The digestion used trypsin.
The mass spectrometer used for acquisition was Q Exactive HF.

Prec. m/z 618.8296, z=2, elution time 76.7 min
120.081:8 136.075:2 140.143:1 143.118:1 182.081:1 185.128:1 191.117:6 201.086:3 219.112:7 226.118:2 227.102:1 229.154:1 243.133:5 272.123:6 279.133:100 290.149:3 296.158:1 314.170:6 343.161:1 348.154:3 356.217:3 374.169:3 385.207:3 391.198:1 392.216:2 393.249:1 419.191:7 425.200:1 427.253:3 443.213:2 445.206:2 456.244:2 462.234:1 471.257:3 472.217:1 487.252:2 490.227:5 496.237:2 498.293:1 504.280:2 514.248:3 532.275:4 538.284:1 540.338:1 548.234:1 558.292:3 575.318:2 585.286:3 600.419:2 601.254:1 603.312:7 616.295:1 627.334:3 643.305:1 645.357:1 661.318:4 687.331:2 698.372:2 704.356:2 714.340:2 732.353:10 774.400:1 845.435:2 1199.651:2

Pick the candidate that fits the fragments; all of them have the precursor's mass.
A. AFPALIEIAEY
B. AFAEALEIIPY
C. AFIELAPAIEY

Answer: B
The b and y ions that match come to 2 for A, 10 for B and 3 for C.

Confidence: 0.99
Matched peaks: 120.08 immonium F, 136.08 immonium Y, 182.08 y1, 185.13 internal-AL, 191.12 a2, 201.09 internal-AE, 219.11 b2, 243.13 internal-LE, 272.12 internal-AEA, 279.13 y2, 290.15 b3, 296.16 internal-EAL-H2O, 314.17 internal-EAL, 348.15 internal-FAE, 356.22 internal-LEI, 385.21 internal-AEAL, 391.20 a4, 392.22 y3, 419.19 b4, 427.25 internal-ALEI, 443.21 internal-EALE, 462.23 a5, 472.22 b5-H2O, 490.23 b5, 575.32 a6, 603.31 b6, 704.36 a7, 714.34 b7-H2O, 732.35 b7, 845.44 b8